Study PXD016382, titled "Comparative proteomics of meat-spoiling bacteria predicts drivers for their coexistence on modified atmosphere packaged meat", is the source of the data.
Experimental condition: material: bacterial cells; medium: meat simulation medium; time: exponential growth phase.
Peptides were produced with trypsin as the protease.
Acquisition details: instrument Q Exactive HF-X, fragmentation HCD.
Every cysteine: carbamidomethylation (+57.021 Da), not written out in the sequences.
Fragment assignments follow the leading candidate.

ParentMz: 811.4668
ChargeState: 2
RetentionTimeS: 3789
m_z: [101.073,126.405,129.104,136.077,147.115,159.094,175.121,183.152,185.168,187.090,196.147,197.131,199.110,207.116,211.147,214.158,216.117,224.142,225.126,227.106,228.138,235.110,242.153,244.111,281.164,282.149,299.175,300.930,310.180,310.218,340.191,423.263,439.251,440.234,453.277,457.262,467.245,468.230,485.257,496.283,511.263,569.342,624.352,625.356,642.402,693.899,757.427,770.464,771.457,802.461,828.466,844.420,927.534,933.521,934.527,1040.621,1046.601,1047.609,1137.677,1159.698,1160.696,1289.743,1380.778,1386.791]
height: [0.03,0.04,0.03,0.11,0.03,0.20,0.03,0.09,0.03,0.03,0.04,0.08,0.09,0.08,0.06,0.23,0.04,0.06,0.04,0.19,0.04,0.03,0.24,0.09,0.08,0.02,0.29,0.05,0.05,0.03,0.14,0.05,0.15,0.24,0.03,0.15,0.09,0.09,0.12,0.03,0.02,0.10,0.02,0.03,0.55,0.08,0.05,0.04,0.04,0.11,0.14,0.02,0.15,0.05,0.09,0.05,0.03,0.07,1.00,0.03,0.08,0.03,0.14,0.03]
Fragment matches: y1 (175.121) | y6 (642.402) | y7 (757.427) | y8 (828.466) | y9 (927.534) | y10 (1040.621) | y11 (1137.677) | y11(2+) (569.342) | y13 (1380.778) | b2 (242.153) | b3 (299.175) | b4 (485.257) | b2-H2O (224.142) | b2-NH3 (225.126) | b3-H2O (281.164) | b3-NH3 (282.149) | b4-H2O (467.245) | b4-NH3 (468.230) | a1 (101.073) | a2 (214.158) | a4 (457.262) | precursor-H2O(2+) (802.461) | internal PI-CO (183.152) | internal PI (211.147) | internal GW-CO (216.117) | internal GW (244.111) | internal PIV (310.218) | internal PIVAD (496.283) | immonium W (159.094)
Possible peptides: {"QIGWPIVADPLSGLR": "99%"}
Modified residues: none
Monoisotopic mass: 1620.8988 Da
Precursor mass error: +12.5 ppm
Share of listed intensity explained: 66%
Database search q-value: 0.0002
Protein match: 2-succinyl-5-enolpyruvyl-6-hydroxy-3-cyclohexene-1-carboxylate synthase (menD, A0AAW9JUB2)
Organism: Carnobacterium maltaromaticum
Measured neutral mass: 1620.919 Da